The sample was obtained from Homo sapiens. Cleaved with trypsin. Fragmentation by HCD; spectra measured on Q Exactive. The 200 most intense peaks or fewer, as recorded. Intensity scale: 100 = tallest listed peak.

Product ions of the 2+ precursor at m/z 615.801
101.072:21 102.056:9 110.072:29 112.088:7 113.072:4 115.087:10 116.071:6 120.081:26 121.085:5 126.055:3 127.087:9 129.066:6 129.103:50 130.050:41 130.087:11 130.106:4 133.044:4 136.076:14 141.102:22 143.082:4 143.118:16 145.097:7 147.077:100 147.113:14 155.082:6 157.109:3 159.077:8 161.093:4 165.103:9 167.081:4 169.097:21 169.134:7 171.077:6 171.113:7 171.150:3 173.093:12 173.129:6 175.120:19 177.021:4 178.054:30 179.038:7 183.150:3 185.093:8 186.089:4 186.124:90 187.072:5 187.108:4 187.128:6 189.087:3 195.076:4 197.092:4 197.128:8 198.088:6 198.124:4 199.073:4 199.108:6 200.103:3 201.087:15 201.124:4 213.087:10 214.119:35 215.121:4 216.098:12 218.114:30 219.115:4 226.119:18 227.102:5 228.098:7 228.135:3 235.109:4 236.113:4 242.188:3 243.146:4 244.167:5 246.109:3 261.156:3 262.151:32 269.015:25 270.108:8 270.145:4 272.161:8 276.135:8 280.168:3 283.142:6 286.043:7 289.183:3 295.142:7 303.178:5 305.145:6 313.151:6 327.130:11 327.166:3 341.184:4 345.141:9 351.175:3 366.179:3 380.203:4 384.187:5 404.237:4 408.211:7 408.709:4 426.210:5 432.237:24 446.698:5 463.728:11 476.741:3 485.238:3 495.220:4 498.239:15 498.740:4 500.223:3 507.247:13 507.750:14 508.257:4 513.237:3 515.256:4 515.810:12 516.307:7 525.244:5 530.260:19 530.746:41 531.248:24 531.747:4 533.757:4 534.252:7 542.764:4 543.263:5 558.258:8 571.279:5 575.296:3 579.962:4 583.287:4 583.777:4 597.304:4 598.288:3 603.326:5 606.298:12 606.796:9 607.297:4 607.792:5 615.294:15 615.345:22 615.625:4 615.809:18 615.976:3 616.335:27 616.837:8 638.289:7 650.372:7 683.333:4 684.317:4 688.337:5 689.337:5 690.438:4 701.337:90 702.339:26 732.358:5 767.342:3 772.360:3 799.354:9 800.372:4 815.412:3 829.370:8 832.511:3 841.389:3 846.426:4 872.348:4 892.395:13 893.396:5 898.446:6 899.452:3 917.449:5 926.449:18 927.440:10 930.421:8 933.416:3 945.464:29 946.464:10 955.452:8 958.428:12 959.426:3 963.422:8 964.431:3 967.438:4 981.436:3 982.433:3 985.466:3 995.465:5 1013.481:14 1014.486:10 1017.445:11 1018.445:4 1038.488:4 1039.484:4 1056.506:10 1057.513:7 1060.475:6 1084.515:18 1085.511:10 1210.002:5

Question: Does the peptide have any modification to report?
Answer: No, nothing to report.

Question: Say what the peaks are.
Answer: 101.072 imm. Q, 112.088 imm. R-17, 120.081 imm. F, 121.085 imm. F+i, 129.066 y1-18, 130.050 y1-17, 147.077 y1, 200.103 y2-18, 201.087 y2-17, 218.114 y2, 219.115 y2+i, 270.108 internal PGD, 276.135 b2, 295.142 internal PQS-18, 305.145 y3, 313.151 internal PQS, 351.175 b6^2, 384.187 internal PQSA, 404.237 a3, 426.210 internal RPGD, 432.237 b3, 463.728 b8^2, 495.220 internal PGDPQ, 498.239 b9-18^2, 498.740 b9-18^2+i, 507.247 b9^2, 507.750 b9^2+i, 530.260 y5, 533.757 b10-18^2, 534.252 b10-17^2, 542.764 b10^2, 543.263 b10^2+i, 683.333 b6-18, 684.317 b6-17, 701.337 b6, 702.339 b6+i, 799.354 y8, 926.449 b8, 955.452 y9, 995.465 b9-18, 1013.481 b9, 1014.486 b9+i, 1084.515 b10, 1085.511 b10+i

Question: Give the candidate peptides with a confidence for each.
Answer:
1. FQRPGDPQSAQ (99%)

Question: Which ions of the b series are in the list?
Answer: b2, b3, b6, b8, b9 and b10.

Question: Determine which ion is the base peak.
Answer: m/z 147.077 is due to y1, that is, the last residue (Q), charge 1+.